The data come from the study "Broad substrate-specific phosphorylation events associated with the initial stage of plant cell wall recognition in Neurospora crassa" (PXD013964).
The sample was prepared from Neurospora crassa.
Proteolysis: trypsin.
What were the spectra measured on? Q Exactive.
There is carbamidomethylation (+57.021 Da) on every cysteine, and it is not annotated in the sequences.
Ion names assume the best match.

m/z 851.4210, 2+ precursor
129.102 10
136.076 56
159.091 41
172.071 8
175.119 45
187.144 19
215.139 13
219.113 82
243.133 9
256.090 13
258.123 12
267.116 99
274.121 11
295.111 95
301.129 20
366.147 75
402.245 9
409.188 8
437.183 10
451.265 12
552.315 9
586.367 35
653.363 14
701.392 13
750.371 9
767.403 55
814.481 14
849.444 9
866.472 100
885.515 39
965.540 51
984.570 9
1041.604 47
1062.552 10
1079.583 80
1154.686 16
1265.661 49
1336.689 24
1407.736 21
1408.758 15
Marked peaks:
* 175.119 = y1 +R
* 451.265 = y3 +YL
* 552.315 = y4 +T
* 653.363 = y5 +T
* 767.403 = y6 +N
* 866.472 = y7 +V
* 965.540 = y8 +V
* 1079.583 = y9 +N
* 1265.661 = y10 +W
* 1336.689 = y11 +A
* 1407.736 = y12 +A
* 295.111 = b2 +YM
* 366.147 = b3 +A
* 437.183 = b4 +A
* 750.371 = y6-NH3
* 849.444 = y7-NH3
* 1062.552 = y9-NH3
* 267.116 = a2
* 409.188 = a4
* 258.123 = int. AW
* 274.121 = int. MAA
* 301.129 = int. WN
* 136.076 = immonium Y
* 159.091 = immonium W
Matches: {"YMAAWNVVNTTYLR": "99%"}
Mods: none | Formula: C78H116N20O21S | Calculated monoisotopic mass: 1700.8345 Da | Intensity explained: 72% | Bond coverage: 11 of 13 | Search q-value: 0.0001 | From protein: Mitochondrial import inner membrane translocase subunit tim13 (tim13, Q7SBR3) | Position in protein: 64-77 | Measured neutral mass: 1700.827 Da